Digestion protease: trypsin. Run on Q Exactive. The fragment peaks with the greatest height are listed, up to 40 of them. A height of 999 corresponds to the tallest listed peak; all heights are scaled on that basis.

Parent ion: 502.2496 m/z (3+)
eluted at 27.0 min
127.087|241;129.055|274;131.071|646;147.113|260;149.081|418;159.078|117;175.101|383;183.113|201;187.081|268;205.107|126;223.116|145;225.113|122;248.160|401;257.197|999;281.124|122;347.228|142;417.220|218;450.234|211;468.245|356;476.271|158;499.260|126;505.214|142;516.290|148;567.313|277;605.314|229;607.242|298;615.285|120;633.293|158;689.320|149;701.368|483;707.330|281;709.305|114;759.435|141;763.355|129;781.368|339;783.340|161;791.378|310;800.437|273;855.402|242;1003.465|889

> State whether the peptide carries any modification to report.
No modification to report.

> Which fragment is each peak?
ion	m/z
y1	147.113
y2	248.160
y3	347.228
y4	476.271
y5	605.314
y7	791.378
b4-H2O	468.245
b5-H2O	567.313

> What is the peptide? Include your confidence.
{"EVKEVEGEEEVTK": "99%"}
Probable co-eluting peptide: AMVGQVAGGGR, 2+, precursor 501.76. Ions: y5 417.220, y6 516.290, y8 701.368, y9 800.437